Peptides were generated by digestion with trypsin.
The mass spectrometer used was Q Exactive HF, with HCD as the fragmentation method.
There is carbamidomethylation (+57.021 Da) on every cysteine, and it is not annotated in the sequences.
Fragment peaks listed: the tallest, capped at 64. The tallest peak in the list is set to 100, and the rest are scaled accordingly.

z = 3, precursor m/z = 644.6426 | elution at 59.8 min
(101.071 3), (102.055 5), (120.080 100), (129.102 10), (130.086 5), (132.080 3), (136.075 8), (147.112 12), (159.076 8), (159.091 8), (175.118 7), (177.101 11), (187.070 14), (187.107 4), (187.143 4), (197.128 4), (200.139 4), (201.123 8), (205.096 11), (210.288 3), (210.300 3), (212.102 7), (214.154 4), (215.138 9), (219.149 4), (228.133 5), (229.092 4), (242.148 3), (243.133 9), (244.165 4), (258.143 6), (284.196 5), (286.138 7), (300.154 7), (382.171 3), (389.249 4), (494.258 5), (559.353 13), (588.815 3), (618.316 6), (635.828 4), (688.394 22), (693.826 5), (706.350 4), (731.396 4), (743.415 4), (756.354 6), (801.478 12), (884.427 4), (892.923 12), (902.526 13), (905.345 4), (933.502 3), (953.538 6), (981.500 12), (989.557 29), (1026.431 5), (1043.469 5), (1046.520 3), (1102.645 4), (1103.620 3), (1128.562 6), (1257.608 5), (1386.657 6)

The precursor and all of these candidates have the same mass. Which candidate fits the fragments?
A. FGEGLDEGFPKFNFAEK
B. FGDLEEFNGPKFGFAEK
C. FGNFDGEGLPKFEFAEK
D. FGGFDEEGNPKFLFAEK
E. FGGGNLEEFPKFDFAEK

The peptide is FGGGNLEEFPKFDFAEK (E).

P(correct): 99%
Fragment matches:
  120.080 immonium F
  892.923 y16++
  981.500 y8
  147.112 y1
  177.101 a2
  205.096 b2
  129.102 y1-H2O
  1128.562 y9
  258.143 y2-H2O
  1386.657 y11
  756.354 y6
  102.055 immonium E
  1257.608 y10
  693.826 y11++
  130.086 y1-NH3
  494.258 y4
  706.350 internal-PKFDFA
  229.092 internal-GGN